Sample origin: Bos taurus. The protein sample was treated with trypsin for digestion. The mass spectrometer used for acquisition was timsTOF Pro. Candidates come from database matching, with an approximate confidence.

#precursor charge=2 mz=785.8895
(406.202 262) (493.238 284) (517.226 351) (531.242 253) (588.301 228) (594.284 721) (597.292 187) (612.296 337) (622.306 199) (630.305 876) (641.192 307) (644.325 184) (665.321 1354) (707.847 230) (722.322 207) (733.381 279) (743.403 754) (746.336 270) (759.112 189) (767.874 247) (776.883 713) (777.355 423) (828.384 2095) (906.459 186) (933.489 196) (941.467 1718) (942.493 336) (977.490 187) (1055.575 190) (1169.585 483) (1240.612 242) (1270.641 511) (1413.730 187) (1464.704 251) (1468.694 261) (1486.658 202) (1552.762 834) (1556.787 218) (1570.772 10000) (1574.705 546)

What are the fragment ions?
406.202,y4+
493.238,y5+
517.226,b6+
594.284,y6+
612.296,b7-H2O+
630.305,b7+
665.321,y7+
707.847,y14++
743.403,b8+
776.883,precursor-H2O++
828.384,y8+
906.459,b9+
941.467,y9+
977.490,b10+
1169.585,y11+
1240.612,y12+
1570.772,precursor+

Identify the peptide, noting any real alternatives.
VGSSADILYATSGSSR, 99%

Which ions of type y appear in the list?
y4, y5, y6, y7, y8, y9, y11, y12 and y14.

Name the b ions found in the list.
b6, b7, b8, b9 and b10.